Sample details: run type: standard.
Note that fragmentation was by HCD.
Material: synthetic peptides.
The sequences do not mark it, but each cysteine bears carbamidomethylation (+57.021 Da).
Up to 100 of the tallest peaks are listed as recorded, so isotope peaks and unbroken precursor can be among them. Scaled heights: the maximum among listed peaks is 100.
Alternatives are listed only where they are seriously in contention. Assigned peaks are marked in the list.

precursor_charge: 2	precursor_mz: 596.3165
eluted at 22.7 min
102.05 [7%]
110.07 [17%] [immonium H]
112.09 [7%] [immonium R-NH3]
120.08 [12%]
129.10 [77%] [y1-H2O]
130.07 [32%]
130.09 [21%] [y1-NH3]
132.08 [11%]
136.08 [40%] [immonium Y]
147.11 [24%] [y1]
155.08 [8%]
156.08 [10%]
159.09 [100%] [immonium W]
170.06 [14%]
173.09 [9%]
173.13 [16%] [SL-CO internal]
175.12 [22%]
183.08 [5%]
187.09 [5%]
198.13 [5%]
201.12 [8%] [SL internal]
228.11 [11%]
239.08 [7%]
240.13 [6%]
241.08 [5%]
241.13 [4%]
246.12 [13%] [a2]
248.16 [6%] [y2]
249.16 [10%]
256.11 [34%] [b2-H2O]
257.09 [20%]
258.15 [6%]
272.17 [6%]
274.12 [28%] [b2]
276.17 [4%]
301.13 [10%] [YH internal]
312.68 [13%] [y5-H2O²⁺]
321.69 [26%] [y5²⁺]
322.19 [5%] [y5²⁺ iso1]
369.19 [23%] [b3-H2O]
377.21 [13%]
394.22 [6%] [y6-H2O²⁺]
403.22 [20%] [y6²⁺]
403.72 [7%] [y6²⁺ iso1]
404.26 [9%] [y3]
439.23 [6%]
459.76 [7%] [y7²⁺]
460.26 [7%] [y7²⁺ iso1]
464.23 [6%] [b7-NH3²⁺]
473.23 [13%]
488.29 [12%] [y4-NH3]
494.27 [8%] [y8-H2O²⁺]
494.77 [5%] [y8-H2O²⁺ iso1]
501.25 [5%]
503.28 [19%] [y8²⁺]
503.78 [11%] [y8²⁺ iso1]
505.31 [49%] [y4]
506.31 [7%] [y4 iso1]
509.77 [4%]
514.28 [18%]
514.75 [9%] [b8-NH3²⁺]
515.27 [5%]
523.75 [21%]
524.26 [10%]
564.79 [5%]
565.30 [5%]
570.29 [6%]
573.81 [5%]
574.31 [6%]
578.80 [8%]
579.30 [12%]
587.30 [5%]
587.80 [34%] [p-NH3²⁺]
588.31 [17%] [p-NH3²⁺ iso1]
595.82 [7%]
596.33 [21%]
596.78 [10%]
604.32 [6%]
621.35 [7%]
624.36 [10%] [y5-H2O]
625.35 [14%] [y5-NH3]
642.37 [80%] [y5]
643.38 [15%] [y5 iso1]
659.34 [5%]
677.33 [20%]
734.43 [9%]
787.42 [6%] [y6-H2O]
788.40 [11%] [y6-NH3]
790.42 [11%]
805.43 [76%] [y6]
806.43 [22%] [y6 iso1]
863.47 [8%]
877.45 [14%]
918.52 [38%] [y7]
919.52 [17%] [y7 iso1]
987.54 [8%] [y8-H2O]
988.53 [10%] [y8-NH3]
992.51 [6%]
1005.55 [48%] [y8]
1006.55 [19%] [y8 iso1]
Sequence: WSLYHTRTK
Estimated probability: 0.99
PTMs: none
Molecular formula: C55H82N16O14
Precursor mass error: -1.0 ppm
Share of listed intensity explained: 69%
Observed mass: 1190.618 Da